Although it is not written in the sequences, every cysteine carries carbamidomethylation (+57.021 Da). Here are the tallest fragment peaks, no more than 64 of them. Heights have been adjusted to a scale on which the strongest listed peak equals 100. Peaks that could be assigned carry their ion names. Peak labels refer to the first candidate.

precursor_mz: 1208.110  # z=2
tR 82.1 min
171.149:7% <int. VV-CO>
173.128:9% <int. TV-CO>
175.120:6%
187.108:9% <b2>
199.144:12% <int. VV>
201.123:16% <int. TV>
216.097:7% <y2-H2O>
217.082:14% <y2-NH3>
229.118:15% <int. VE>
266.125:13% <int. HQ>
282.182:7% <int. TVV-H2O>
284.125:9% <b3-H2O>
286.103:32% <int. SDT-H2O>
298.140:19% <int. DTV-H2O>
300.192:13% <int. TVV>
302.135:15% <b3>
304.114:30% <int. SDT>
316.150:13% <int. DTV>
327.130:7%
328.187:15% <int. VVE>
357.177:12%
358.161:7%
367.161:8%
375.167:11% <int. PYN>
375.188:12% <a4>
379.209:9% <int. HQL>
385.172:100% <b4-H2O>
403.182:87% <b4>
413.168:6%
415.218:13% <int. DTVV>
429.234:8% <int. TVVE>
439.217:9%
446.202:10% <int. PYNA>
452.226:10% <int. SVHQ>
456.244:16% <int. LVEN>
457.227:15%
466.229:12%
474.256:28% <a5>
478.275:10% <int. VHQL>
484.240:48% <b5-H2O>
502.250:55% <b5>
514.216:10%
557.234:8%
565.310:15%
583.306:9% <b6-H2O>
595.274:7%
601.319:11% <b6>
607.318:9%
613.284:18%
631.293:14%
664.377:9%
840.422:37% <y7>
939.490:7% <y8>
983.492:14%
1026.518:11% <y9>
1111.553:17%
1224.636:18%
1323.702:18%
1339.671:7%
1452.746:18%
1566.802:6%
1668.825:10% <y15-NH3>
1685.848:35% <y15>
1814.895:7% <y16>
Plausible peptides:
#1 VSDTVVEPYNATLSVHQLVENT (confidence 0.90)
Molecular formula: C105H167N27O38 | Theoretical neutral mass: 2414.1965 Da | Cleavages seen: 9 of 21 | Neutral mass: 2414.205 Da | Order not fixed by the main ion series: V1-S2, P8-L13, H16-T22

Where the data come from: The material is from Homo sapiens. The sample: clinical group: histologically normal; time: fetal; material: brain; extract: basic reversed-phase peptide fractionation; method: basic reversed-phase fractionation, LTQ Orbitrap Elite; fraction: 11. These are HCD spectra.